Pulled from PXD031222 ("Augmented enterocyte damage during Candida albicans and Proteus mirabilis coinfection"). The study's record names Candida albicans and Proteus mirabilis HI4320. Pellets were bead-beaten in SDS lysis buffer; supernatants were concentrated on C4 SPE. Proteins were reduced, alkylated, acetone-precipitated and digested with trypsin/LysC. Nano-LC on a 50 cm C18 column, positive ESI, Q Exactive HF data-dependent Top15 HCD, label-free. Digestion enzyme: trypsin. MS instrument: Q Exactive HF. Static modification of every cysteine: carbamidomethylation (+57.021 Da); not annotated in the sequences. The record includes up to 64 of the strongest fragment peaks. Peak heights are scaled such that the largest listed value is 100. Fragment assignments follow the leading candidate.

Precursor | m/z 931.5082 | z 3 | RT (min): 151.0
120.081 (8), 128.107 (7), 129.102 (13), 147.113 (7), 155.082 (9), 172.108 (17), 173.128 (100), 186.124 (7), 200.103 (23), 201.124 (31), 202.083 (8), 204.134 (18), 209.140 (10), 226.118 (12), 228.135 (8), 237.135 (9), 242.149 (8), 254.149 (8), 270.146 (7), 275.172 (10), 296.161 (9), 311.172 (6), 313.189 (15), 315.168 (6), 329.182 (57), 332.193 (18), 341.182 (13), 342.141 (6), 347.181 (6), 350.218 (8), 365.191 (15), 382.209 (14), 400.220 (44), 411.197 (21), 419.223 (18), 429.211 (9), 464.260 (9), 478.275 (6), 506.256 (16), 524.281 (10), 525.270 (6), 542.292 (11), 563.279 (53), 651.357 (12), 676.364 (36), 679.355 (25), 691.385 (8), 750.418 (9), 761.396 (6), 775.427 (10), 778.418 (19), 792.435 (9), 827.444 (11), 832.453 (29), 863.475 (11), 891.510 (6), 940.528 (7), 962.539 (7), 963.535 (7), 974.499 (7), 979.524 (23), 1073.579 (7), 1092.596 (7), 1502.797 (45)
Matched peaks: 147.11 (y1); 204.13 (y2); 275.17 (y3); 332.19 (y4); 419.22 (y5); 506.26 (y6); 563.28 (y7); 676.36 (y8); 775.43 (y9); 832.45 (y10); 979.52 (y11); 1092.60 (y12); 1502.80 (y16); 201.12 (b2); 329.18 (b3); 400.22 (b4); 129.10 (y1-H2O); 186.12 (y2-H2O); 315.17 (y4-NH3); 792.44 (y17-H2O 2+); 311.17 (b3-H2O); 382.21 (b4-H2O); 778.42 (b15-NH3 2+); 173.13 (a2); 172.11 (int. QA-CO); 200.10 (int. QA); 202.08 (int. SN); 209.14 (int. HV-CO); 226.12 (int. PQ); 228.14 (int. NI); 237.14 (int. HV); 242.15 (int. IQ); 313.19 (int. IQA); 350.22 (int. LHV); 365.19 (int. NLH); 411.20 (int. PQGQ); 429.21 (int. SNIN); 464.26 (int. NLHV); 478.28 (int. INLH); 524.28 (int. PQGQI); 120.08 (imm(F))
Peptide matches:
1. SIQALSNINLHVPQGQIFGVIGSSGAGK (secure, 99%)
Calculated mass: 2791.4981 Da | Intensity explained: 80% | Protein: D-methionine ABC transporter, ATP-binding protein (metN, B4F244) | Taxon: Proteus mirabilis | Observed mass: 2791.503 Da